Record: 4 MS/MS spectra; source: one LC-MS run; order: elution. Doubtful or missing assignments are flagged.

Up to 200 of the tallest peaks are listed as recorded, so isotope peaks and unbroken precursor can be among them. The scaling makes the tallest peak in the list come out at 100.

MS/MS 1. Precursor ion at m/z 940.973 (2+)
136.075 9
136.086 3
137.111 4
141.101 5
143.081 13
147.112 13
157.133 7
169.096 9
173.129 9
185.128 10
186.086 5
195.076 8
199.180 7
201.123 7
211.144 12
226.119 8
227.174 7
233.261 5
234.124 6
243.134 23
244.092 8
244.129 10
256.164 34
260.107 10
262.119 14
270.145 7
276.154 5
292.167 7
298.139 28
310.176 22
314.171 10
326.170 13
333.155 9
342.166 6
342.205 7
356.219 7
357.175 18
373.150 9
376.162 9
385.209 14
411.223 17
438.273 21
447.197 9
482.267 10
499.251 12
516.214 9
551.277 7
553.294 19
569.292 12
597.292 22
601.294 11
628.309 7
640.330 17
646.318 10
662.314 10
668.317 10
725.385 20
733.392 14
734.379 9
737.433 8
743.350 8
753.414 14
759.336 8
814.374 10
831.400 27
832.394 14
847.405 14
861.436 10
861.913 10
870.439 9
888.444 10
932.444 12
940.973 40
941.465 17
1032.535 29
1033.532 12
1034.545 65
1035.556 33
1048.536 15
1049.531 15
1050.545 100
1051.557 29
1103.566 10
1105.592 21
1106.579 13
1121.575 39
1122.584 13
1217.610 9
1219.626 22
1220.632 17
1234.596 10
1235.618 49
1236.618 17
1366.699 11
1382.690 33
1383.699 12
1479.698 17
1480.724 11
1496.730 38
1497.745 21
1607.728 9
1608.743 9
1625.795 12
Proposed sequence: no reliable match

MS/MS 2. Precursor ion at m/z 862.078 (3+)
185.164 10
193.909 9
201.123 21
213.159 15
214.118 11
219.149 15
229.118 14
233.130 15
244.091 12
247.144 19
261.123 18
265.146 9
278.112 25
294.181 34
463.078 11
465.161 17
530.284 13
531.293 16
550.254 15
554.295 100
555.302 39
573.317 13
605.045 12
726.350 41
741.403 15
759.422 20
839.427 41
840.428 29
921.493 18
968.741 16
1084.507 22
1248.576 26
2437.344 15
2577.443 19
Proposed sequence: FVVNAAGVYADDIYNMIGDPYFK as its M+2 isotope 45% / FVVNAAGVYADDIYN(deam)MIGDPYFK as its M+1 isotope 40% / FVVN(deam)AAGVYADDIYNMIGDPYFK as its M+1 isotope 5%
A deamidated peptide is hard to tell from a heavier isotope of the unmodified one.
Fragment annotation under the best match:
mz,ion
294.181,y2
554.295,y4
726.350,y6
839.427,y7
1084.507,y9
247.144,b2
531.293,b5
921.493,b9
741.403,b8-17
219.149,a2
201.123,internal DI-28
214.118,internal VN
229.118,internal DI
233.130,internal PY-28
261.123,internal PY
278.112,internal YN
465.161,internal YADD
555.302,y4 isotope
840.428,y7 isotope

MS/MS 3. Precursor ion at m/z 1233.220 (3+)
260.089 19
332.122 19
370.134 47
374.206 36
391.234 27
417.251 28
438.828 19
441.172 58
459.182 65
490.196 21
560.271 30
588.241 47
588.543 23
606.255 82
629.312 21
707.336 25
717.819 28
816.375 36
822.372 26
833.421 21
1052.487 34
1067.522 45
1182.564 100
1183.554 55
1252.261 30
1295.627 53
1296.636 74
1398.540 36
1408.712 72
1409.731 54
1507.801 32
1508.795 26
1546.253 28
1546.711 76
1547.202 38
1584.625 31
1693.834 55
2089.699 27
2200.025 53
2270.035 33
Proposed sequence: SGDAGAFPIYADFDAC(cam)TEDADVIIDFSHFSAFPK as its M+1 isotope 90%
Residues the ladder does not order: S1-D3, A4-A6, P8-I9, Y10-D14, A15-D19, A20-D21, F26-S27, H28-A31, F32-K34
Fragment annotation:
mz,ion
391.234,y3
833.421,y7
1067.522,y9
1182.564,y10
1295.627,y11
1408.712,y12
1507.801,y13
1693.834,y15
2270.035,y20
260.089,b3
459.182,b6
606.255,b7
816.375,b9
374.206,y3-17
370.134,b5-18
441.172,b6-18
588.241,b7-18
560.271,internal PIYAD
707.336,internal PIYADF
1296.636,y11 isotope
1508.795,y13 isotope

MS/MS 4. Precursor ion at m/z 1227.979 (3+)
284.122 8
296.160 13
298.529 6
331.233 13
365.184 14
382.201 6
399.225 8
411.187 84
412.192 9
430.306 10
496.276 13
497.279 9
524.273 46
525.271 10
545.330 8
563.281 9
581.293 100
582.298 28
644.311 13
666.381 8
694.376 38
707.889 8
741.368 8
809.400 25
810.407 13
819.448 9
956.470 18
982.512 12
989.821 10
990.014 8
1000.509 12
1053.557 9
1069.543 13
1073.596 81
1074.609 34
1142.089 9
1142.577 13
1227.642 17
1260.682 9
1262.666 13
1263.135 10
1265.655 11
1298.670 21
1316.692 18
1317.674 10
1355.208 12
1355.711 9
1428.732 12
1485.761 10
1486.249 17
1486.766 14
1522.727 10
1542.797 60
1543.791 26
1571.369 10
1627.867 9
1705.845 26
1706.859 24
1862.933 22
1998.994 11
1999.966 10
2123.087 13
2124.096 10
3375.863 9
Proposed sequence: QIADLGIDFLAAGIGNIHGVYPEGWPGLNFDVLAK as its M+1 isotope 50% / QIADLGIDFLAAGIGN(deam)IHGVYPEGWPGLNFDVLAK 30% / Q(deam)IADLGIDFLAAGIGNIHGVYPEGWPGLNFDVLAK 10%
A deamidated peptide is hard to tell from a heavier isotope of the unmodified one.
Fragment annotation under the best match:
mz,ion
331.233,y3
430.306,y4
545.330,y5
1073.596,y10
1316.692,y12
1542.797,y14
1705.845,y15
1998.994,y18
1142.089,y21^2+
1262.666,y24^2+
1485.761,y28^2+
1298.670,y12-18
1428.732,y13-17
296.160,b3-17
411.187,b4-17
524.273,b5-17
581.293,b6-17
694.376,b7-17
809.400,b8-17
956.470,b9-17
1069.543,b10-17
1227.642,prec^3+
284.122,internal PEG
399.225,internal DLGI
412.192,b4-17 isotope
525.271,b5-17 isotope
582.298,b6-17 isotope
810.407,b8-17 isotope
1074.609,y10 isotope
1543.791,y14 isotope
1706.859,y15 isotope

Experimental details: Organisms in this study: Anaerostipes caccae and Pseudoramibacter alactolyticus. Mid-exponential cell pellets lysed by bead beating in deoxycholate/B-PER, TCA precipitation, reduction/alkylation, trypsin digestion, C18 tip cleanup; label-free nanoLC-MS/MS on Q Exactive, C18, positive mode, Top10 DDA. Conditions of this sample: material: cells; time: mid-exponential phase. The proteins underwent trypsin digestion. Data were collected with HCD fragmentation on Q Exactive.